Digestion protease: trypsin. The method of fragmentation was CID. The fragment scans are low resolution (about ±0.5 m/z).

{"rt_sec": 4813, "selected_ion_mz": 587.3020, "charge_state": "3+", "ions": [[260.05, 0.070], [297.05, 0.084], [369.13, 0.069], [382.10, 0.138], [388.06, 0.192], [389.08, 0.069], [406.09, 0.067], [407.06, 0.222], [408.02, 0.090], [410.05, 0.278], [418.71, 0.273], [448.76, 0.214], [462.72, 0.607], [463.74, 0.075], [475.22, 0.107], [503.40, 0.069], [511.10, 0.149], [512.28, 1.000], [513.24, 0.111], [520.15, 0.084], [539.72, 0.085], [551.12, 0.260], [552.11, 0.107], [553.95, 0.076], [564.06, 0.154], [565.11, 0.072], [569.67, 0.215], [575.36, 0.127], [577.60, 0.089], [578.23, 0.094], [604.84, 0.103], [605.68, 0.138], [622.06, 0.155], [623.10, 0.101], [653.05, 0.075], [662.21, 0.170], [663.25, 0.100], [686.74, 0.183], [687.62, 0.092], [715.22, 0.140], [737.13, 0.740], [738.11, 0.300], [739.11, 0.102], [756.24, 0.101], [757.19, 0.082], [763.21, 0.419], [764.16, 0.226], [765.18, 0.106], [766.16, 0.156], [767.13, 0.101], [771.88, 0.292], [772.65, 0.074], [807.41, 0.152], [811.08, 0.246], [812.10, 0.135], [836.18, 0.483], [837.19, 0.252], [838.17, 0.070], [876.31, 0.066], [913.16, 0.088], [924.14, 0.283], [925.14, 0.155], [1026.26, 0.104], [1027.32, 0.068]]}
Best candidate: FTSAFQEIVDAYGIAK
Match probability: 0.99
Chemical formula: C82H122N18O25
Precursor error: +0.7 ppm
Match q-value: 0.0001
Order taken from the database: F1-T2, S3-A4
What each peak is:
369.13  y7 2+
388.06  y4
389.08  y4 13C
406.09  b7 2+
407.06  b4
418.71  y8 2+
462.72  b8 2+
475.22  y9 2+
512.28  b9 2+
539.72  y10 2+
551.12  y5
552.11  y5 13C
553.95  b5
569.67  b10 2+
622.06  y6
686.74  b12 2+
715.22  b13 2+
737.13  y7
738.11  y7 13C
756.24  y14 2+
763.21  b14-H2O 2+ or b14-NH3 2+
771.88  b14 2+
807.41  b15 2+
811.08  b7
812.10  b7 13C
836.18  y8
837.19  y8 13C
924.14  b8
925.14  b8 13C